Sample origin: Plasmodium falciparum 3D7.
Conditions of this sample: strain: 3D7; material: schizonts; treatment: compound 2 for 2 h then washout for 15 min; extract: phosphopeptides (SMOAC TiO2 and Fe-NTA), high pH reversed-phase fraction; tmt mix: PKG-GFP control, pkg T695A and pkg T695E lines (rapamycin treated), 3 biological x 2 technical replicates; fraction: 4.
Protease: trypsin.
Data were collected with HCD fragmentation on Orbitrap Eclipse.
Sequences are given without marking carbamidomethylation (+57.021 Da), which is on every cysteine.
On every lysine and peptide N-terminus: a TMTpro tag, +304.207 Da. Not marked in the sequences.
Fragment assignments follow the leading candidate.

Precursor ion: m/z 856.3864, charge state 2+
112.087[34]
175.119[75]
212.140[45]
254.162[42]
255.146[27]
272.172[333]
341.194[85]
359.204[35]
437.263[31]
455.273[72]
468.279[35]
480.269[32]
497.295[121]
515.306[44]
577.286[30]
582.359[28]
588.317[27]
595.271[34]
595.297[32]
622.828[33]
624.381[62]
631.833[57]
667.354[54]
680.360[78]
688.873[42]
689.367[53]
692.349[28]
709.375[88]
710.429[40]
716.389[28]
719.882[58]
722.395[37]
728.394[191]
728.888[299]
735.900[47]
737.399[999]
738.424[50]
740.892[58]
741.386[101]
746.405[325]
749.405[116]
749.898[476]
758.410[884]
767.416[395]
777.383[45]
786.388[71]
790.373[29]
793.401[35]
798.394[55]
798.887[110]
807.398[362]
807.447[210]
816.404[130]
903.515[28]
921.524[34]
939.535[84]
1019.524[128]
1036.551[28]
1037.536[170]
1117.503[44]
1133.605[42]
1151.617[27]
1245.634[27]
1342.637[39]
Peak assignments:
y1 +R: 175.12
y2 +P: 272.17
y4 +RS[Phospho]: 595.27
b1 +Y: 468.28
b2 +R: 624.38
b3 +N: 738.42
b6 +S[Phospho]PD: 1117.50
y2-H2O: 254.16
y2-NH3: 255.15
y3-H3PO4: 341.19
y4-H3PO4: 497.30
y6-H3PO4: 709.38
b4-H3PO4: 807.45
b6-H3PO4: 1019.52
b7-H3PO4^2: 588.32
b8-H3PO4: 1342.64
a3: 710.43
prec-H3PO4^2: 807.40
imm R-NH3: 112.09
Proposed peptide: YRNS[Phospho]PDRS[Phospho]PR, 99%
Matched intensity: 25%
Cleavages seen: 6 of 9
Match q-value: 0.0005